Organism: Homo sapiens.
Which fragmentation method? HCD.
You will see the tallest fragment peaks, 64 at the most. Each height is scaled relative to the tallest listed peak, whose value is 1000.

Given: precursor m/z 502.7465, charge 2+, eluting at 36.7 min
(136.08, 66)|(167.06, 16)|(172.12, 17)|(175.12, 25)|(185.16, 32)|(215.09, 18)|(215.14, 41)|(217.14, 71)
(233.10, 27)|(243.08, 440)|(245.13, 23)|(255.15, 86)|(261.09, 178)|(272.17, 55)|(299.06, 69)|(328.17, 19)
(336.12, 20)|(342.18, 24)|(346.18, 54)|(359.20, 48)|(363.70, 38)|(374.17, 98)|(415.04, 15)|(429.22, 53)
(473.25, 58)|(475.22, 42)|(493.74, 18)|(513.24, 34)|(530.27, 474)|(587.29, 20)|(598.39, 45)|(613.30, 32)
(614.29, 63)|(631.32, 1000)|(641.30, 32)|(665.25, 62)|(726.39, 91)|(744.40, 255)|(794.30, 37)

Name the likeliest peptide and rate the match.
(ac)-SMLTGNSPR
Assignment confidence: confident, 99%

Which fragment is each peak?
175.12 → y1
215.14 → internal LT
217.14 → internal ML-28
233.10 → a2
243.08 → b2-18
245.13 → internal ML
255.15 → y2-17
261.09 → b2
272.17 → y2
342.18 → y3-17
346.18 → a3
359.20 → y3
363.70 → y7-18(2+)
374.17 → b3
429.22 → y8-18(2+)
473.25 → y4
475.22 → b4
493.74 → p-18(2+)
513.24 → y5-17
530.27 → y5
613.30 → y6-18
614.29 → y6-17
631.32 → y6
726.39 → y7-18
744.40 → y7

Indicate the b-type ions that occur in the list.
b2, b3 and b4.

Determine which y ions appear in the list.
y1, y2, y3, y4, y5, y6 and y7.